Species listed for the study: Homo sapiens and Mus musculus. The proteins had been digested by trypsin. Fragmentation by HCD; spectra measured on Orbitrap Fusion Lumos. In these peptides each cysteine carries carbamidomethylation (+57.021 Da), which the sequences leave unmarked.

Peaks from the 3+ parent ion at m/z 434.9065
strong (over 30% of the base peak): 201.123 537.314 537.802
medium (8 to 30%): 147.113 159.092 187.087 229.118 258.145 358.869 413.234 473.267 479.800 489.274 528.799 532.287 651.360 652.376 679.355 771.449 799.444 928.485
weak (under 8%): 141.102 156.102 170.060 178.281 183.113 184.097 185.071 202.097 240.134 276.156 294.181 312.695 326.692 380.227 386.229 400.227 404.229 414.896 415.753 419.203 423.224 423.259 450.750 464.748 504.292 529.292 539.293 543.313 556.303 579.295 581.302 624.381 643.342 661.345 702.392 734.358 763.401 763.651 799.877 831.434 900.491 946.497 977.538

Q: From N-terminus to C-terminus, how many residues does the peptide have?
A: 11 amino acid residues.

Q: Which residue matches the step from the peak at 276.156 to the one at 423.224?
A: They sit 147.068 apart, and that matches phenylalanine (F) (residue mass 147.068).

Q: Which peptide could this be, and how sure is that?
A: DLPGVRELFEK
Probability correct: 99%

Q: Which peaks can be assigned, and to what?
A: 147.113 y1, 201.123 a2, 229.118 b2, 258.145 y2-H2O, 276.156 y2, 358.869 y9^3, 423.224 y3, 489.274 y8^2, 528.799 y9-H2O^2, 529.292 y9-NH3^2, 537.802 y9^2, 539.293 PGVRE internal, 652.376 PGVREL internal, 977.538 y8